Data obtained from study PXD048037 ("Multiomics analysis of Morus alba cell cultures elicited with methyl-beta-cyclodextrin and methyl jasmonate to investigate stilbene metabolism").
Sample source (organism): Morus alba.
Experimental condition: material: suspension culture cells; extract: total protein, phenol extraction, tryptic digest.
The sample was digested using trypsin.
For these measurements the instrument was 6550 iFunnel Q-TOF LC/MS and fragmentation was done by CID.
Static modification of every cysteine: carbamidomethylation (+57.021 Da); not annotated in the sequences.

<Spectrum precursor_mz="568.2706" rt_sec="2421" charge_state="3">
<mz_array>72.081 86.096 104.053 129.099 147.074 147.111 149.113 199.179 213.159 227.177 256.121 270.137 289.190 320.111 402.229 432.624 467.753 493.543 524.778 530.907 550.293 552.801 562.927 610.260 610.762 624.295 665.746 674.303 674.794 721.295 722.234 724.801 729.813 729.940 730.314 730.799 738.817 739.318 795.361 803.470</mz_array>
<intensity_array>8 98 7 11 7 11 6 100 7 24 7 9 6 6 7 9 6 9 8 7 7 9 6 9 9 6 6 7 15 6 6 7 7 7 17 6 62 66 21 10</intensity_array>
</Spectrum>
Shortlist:
- LLEQDN(+0.98)HDLGYDAAK (0.75)
- LLEQ(+0.98)DNHDLGYDAAK (0.20)
Precursor neutral mass: 1701.790 Da
Fragment assignments, taking the likeliest candidate: 86.096 -> L/I immonium; 147.111 -> y1; 199.179 -> a2; 227.177 -> b2; 289.190 -> y3; 610.260 -> y11^2+; 610.762 -> y11^2+ iso1; 624.295 -> y6; 674.303 -> y12^2+; 729.813 -> y13-H2O^2+; 730.314 -> y13-NH3^2+; 738.817 -> y13^2+; 739.318 -> y13^2+ iso1; 795.361 -> y14^2+